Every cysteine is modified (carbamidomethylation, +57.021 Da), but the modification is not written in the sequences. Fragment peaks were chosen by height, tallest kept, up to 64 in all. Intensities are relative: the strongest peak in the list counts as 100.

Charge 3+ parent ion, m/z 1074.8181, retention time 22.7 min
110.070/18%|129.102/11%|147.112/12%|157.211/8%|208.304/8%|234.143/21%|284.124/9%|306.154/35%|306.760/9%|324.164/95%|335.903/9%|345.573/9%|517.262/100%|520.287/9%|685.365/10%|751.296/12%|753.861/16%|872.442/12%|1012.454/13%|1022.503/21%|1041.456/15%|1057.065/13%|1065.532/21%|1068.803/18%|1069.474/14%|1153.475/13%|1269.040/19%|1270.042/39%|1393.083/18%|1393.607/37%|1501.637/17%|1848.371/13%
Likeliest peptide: VSHITFAHEVGHNFGSPHDSGTECTPGESK via the M+1 peak
Reliability: strong, 90%
Bonds covered: 10 of 29
Protein: Disintegrin and metalloproteinase domain-containing protein 10 (ADAM10, O14672)
Residues: 376-405
Protein's organism: Homo sapiens
Precursor neutral mass: 3221.432 Da (M+1 peak)
Stretches of unproven order: T5-F6, A7-E9, V10-S16, P17-T25, P26-E28
Assignments:
| m/z | ion |
|---|---|
| 110.070 | imm. H |
| 129.102 | y1-H2O |
| 147.112 | y1 |
| 234.143 | y2 |
| 284.124 | int PGE |
| 306.154 | b3-H2O |
| 324.164 | b3 |
| 517.262 | y5 |
| 520.287 | b5-H2O |
| 685.365 | b6 |
| 1012.454 | y28³⁺ |
| 1022.503 | b9 |
| 1041.456 | y29³⁺ |
| 1068.803 | parent-NH3³⁺ |
| 1269.040 | y24²⁺ |
| 1393.083 | y26²⁺ |
| 1501.637 | y14 |

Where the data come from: The material is from Homo sapiens. Primary human proximal tubular epithelial cells treated with hormones; lysates mixed with heavy SILAC spike-in standard, digested, fractionated (about 9 fractions per sample), analysed by LC-MS/MS on a Q Exactive. Frag. method: HCD.